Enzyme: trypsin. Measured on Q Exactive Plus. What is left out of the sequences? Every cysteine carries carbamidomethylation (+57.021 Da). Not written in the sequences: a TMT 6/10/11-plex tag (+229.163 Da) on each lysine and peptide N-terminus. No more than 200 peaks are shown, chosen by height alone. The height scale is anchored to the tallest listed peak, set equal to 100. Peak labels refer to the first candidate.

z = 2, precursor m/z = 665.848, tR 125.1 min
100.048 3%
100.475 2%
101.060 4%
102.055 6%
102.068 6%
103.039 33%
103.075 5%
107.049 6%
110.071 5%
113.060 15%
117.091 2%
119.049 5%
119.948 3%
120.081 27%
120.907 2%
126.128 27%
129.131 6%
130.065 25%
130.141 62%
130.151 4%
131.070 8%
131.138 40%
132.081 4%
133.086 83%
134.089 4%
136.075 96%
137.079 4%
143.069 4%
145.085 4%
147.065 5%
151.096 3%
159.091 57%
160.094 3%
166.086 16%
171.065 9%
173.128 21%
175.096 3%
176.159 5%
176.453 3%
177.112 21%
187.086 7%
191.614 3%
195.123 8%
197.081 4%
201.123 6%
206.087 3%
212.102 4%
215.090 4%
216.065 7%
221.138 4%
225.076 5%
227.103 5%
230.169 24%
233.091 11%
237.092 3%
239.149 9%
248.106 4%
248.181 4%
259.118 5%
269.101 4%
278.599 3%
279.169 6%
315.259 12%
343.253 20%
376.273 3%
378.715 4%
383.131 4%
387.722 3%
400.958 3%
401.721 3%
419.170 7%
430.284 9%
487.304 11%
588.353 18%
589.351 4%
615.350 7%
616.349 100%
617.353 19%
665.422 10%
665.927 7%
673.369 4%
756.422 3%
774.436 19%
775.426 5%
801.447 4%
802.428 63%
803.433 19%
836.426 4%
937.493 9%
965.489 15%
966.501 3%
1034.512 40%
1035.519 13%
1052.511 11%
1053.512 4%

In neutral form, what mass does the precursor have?
Computed: 1329.681 Da. Method: (m/z − 1.00728) × 2.

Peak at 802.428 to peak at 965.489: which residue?
It works out to 163.061, which fits tyrosine (Y) (residue mass 163.063).

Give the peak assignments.
  102.055 imm. E
  120.081 imm. F
  126.128 reporter
  129.131 reporter
  130.141 reporter
  131.138 reporter
  136.075 imm. Y
  137.079 imm. Y isotope
  159.091 imm. W
  160.094 imm. W isotope
  166.086 y1
  173.128 SI-CO internal
  201.123 SI internal
  230.169 tag ion
  279.169 y2
  315.259 a1
  343.253 b1
  430.284 b2
  487.304 b3
  588.353 a4
  616.349 b4
  617.353 b4 isotope
  774.436 a5
  802.428 b5
  803.433 b5 isotope
  937.493 a6
  965.489 b6
  966.501 b6 isotope
  1034.512 b7-H2O
  1035.519 b7-H2O isotope
  1052.511 b7
  1053.512 b7 isotope

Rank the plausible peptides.
ISGEWYSIF - 99%

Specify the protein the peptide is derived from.
Major allergen Equ c 1 (Q95182), residues 33 to 41 (shared; other genes: 5).

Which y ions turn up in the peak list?
y1 and y2.

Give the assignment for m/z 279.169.
m/z 279.169 is assigned as y2, that is, the last 2 residues (IF), charge 1+.

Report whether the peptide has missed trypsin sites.
Count: 0.